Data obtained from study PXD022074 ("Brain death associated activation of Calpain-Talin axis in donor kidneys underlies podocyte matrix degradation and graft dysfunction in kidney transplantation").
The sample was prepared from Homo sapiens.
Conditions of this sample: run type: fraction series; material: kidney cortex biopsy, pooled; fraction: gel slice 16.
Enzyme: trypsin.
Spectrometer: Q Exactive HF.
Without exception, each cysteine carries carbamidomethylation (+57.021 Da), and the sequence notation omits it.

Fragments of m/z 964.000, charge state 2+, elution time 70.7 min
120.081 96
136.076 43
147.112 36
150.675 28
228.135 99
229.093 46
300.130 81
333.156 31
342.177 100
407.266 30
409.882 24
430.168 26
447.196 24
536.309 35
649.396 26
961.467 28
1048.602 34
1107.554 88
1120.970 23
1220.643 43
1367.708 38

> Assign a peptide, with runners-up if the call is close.
INNAFFLNDQTLEFLK
Posterior probability: 99%

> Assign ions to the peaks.
342.18 = b3 | 228.14 = b2 | 120.08 = immonium F | 1107.55 = y9 | 300.13 = internal NNA | 229.09 = internal NN | 1220.64 = y10 | 1367.71 = y11 | 147.11 = y1 | 536.31 = y4 | 333.16 = internal NAF | 407.27 = y3 | 649.40 = y5 | 447.20 = internal NNAF